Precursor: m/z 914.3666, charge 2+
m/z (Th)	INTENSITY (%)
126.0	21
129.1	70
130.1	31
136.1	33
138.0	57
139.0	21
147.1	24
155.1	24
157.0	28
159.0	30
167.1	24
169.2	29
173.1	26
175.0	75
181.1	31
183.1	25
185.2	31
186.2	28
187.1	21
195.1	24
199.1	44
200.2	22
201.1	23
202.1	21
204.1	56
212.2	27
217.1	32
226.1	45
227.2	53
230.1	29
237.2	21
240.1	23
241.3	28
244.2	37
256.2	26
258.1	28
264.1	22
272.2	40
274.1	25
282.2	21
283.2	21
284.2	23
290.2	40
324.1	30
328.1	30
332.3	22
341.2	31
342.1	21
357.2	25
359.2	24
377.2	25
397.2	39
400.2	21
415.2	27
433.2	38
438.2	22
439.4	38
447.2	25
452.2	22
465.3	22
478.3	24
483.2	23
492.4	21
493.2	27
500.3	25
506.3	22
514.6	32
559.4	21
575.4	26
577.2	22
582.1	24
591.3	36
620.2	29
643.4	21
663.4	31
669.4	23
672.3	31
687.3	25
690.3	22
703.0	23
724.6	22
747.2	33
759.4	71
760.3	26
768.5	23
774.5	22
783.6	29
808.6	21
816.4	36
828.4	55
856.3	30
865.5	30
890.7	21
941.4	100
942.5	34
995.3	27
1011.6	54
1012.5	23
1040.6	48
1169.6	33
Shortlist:
1. DTDTQEVLS(ph)PAGEDDR [very high, 99%]
Modified residues: phosphorylation on S9 | Calculated mass: 1826.7207 Da | Precursor error: -1.1 ppm | Intensity explained: 25% | Cleavages seen: 8 of 15 | Source protein: FH2 domain-containing protein 1 (Fhdc1, Q3ULZ2) | Protein positions: 723-738 | Residues the ladder does not order: D1-T2, Q5-E6, V7-S9, P10-A11, G12-D14
Peak assignments: 175.0: y1 | 199.1: b2-H2O | 217.1: b2 | 290.2: y2 | 332.3: b3 | 415.2: b4-H2O | 433.2: b4 | 591.3: y5 | 672.3: b6-H2O | 690.3: b6 | 759.4: y7 | 760.3: y7 13C | 828.4: y8-H3PO4 | 865.5: precursor-H3PO4²⁺ | 941.4: y9-H3PO4 | 942.5: y9-H3PO4 13C | 1040.6: y10-H3PO4 | 1169.6: y11-H3PO4

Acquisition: Material from Mus musculus was analysed. The instrument in this experiment was Orbitrap Fusion Lumos. MS2 resolution: low (0.5 m/z tolerance).